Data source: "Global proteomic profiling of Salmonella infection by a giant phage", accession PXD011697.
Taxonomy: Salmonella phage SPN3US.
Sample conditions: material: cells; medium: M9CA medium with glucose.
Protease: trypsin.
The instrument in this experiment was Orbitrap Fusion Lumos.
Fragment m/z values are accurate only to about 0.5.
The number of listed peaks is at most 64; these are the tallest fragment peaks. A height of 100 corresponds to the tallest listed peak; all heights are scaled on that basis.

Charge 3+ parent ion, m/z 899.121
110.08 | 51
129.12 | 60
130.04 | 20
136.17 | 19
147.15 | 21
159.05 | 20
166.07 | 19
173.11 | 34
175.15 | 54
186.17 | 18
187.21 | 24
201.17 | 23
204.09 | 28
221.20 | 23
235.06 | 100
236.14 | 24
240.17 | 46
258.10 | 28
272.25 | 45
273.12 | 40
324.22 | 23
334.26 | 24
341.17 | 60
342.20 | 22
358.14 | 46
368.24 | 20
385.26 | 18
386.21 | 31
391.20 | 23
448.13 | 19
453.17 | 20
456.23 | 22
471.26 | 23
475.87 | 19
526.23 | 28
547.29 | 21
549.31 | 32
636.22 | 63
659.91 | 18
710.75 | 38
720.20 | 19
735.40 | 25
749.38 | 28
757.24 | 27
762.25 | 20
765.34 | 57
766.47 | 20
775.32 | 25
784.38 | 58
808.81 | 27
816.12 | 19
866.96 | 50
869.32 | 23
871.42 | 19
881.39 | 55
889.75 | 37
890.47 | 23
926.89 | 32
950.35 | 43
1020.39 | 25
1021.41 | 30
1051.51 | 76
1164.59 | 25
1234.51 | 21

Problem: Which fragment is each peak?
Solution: 175.15 y1 +R | 549.31 y4 +PNY | 636.22 y5 +S | 765.34 y6 +E | 950.35 y7 +K[+57.0215] | 475.87 y7²⁺ | 1051.51 y8 +T | 526.23 y8²⁺ | 1164.59 y9 +I | 808.81 y13²⁺ | 926.89 y15²⁺ +HV | 201.17 b2 +IS | 258.10 b3 +G | 386.21 b5 +AG | 240.17 b3-H2O | 368.24 b5-H2O | 173.11 a2 | 471.26 a6 | 110.08 imm(H) | 136.17 imm(Y)

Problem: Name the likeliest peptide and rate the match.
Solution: ISGAGIQESHVHDVTITK[+57.0215]ESPNYR (90%)